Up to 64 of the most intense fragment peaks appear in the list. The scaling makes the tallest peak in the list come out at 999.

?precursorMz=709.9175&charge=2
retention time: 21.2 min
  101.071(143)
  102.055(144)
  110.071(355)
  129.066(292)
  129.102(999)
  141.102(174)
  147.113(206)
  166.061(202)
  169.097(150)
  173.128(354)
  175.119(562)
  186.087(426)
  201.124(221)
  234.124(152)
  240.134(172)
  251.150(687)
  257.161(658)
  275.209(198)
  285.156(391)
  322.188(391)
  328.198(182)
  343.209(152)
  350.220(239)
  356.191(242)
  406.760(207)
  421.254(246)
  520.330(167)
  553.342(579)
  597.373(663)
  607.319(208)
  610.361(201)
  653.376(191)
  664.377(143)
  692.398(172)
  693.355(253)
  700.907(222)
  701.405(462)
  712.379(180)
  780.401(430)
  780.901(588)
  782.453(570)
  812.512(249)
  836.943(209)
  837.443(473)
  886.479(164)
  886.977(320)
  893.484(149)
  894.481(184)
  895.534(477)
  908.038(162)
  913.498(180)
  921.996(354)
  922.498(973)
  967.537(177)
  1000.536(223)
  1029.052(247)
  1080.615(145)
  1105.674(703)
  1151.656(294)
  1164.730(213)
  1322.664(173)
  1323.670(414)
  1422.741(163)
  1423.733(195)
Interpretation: LHAIGDLSRIPAR, probability 0.65; or LHAIGDLSRLPAR, probability 0.30
Precursor neutral mass: 1417.820 Da
Fragment annotation (best match):
- imm(H), 110.071
- y1, 175.119
- b2, 251.150
- b3, 322.188
- y3, 343.209
- y6²⁺, 350.220
- y7²⁺, 406.760
- b6, 607.319
- y12²⁺, 653.376
- p-H2O²⁺, 700.907
- p-NH3²⁺, 701.405
- y7, 812.512
- y9-NH3, 967.537
- y10-NH3, 1080.615
- y11-NH3, 1151.656
Looks chimeric with: SLNPLLANPPKGAK, 2+, precursor 710.42. Ions: y1 147.113, b2 201.124, y6 597.373, y8 782.453, y9 895.534, y11 1105.674

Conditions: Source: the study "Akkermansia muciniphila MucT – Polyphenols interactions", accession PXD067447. The sample originates from Akkermansia muciniphila ATCC BAA-835. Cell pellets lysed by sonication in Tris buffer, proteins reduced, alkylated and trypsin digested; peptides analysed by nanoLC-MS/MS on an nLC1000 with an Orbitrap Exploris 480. Experimental condition: strain: MucT (ATCC BAA-835); material: cells; medium: basal medium; treatment: vehicle control; time: 12 h. enzyme=trypsin. Instrument: Orbitrap Exploris 480, HCD.